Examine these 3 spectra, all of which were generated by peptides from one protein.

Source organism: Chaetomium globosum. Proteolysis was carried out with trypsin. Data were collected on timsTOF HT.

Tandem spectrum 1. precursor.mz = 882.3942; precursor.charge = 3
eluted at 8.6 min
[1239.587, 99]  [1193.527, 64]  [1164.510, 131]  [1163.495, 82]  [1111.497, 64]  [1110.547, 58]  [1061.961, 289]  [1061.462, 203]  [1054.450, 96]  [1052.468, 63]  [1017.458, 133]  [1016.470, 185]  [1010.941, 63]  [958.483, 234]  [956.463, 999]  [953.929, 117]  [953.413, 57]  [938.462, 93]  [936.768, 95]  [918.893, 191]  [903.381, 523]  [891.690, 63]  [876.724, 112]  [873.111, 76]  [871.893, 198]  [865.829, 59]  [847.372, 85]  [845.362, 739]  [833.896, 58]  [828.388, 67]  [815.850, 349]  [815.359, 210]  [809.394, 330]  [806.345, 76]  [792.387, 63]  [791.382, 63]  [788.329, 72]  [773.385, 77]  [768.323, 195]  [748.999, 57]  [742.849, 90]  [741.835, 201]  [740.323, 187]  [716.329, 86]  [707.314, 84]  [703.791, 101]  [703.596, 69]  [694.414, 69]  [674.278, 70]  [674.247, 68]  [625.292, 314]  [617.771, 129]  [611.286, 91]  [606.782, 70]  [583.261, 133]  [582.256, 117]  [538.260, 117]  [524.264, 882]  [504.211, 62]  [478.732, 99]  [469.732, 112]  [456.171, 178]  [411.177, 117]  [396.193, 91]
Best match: HSWIPSTFPGEGDAM(ox)IYDSNYNK
Confidence in the match: almost certain
Assigned peaks: b_7-H2O²⁺ 396.193; b_3 411.177; internal-PGEGD 456.171; b_8-H2O²⁺ 469.732; b_8²⁺ 478.732; b_4 524.264; y_4 538.260; y_9²⁺ 582.256; b_11-H2O²⁺ 611.286; y_10²⁺ 617.771; y_5 625.292; y_12²⁺ 703.791; y_6 740.323; b_14²⁺ 741.835; y_13²⁺ 768.323; y_14-NH3²⁺ 788.329; b_7-H2O 791.382; b_7-H2O 13C 792.387; b_15-H2O²⁺ 806.345; b_7 809.394; b_15²⁺ 815.359; y_15²⁺ 845.362; b_16²⁺ 871.893; p-NH3³⁺ 876.724; y_7 903.381; y_16²⁺ 918.893; b_8-H2O 938.462; b_17²⁺ 953.413; b_8 956.463; b_18²⁺ 1010.941; y_8 1016.470; y_19-H2O²⁺ 1052.468; b_19²⁺ 1054.450; y_19²⁺ 1061.462; y_19²⁺ 13C 1061.961; b_10 1110.547; b_20²⁺ 1111.497; y_9 1163.495; b_11 1239.587

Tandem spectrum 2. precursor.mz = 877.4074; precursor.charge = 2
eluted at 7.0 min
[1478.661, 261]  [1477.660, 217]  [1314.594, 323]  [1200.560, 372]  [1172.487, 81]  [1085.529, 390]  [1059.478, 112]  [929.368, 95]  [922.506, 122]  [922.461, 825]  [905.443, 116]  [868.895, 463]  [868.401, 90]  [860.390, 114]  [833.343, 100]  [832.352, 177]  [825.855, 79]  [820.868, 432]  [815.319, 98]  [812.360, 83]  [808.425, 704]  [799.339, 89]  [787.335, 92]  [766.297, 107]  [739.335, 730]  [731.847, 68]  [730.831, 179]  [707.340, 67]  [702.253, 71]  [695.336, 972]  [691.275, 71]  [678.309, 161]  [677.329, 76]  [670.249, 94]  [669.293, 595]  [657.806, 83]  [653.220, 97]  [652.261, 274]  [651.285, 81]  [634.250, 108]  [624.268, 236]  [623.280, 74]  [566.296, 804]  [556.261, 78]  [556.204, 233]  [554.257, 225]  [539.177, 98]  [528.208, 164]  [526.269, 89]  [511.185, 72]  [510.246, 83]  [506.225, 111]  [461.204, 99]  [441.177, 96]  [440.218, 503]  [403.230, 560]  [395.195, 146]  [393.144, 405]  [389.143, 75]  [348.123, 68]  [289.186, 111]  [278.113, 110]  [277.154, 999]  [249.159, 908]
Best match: LYYNDYNLEYNAAK
Confidence in the match: almost certain
Assigned peaks: a_2 249.159; b_2 277.154; internal-YN 278.113; y_3 289.186; y_4 403.230; b_3 440.218; internal-YYN 441.177; internal-DYNL 506.225; a_4 526.269; b_4 554.257; internal-YYND 556.204; y_5 566.296; b_5-H2O 651.285; b_5-NH3 652.261; y_11²⁺ 657.806; b_5 669.293; y_6-H2O 677.329; y_6-NH3 678.309; y_6 695.336; y_12-NH3²⁺ 730.831; y_12²⁺ 739.335; y_7 808.425; y_13-NH3²⁺ 812.360; b_6-NH3 815.319; y_13²⁺ 820.868; b_6 832.352; p-H2O²⁺ 868.401; p-NH3²⁺ 868.895; y_8-NH3 905.443; y_8 922.461; b_7-NH3 929.368; b_8 1059.478; y_9 1085.529; y_10 1200.560; y_11 1314.594; y_12 1477.660; y_12 13C 1478.661

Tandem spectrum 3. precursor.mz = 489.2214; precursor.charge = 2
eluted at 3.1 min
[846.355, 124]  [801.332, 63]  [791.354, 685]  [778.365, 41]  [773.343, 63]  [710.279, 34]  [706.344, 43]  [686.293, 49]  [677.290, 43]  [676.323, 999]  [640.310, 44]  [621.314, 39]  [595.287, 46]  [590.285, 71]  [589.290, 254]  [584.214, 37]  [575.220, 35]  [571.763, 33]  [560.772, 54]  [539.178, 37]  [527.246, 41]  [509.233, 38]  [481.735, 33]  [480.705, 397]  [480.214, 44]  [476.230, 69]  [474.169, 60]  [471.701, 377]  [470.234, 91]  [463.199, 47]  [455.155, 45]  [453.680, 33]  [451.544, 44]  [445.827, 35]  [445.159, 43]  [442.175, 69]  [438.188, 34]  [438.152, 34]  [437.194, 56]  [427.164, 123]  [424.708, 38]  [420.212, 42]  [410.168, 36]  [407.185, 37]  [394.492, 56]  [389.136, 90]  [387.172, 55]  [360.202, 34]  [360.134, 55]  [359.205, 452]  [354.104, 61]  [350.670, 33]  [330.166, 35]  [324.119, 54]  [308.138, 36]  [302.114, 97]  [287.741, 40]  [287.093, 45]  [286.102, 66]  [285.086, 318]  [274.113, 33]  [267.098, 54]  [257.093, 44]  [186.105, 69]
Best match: WDSTEPSR
Confidence in the match: highly likely
Assigned peaks: a_2 274.113; b_2 302.114; y_3 359.205; y_7-H2O²⁺ 387.172; y_4-H2O 470.234; p-H2O²⁺ 480.214; p-NH3²⁺ 480.705; y_5 589.290; y_6 676.323; y_7-H2O 773.343; y_7 791.354

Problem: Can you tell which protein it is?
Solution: Beta-xylanase (CHGG_00030, Q2HIC4).

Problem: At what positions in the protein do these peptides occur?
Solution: WDSTEPSR (67-74), LYYNDYNLEYNAAK (186-199), HSWIPSTFPGEGDAMIYDSNYNK (302-324).

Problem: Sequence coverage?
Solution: Sequence coverage: 45/412 residues, 11%.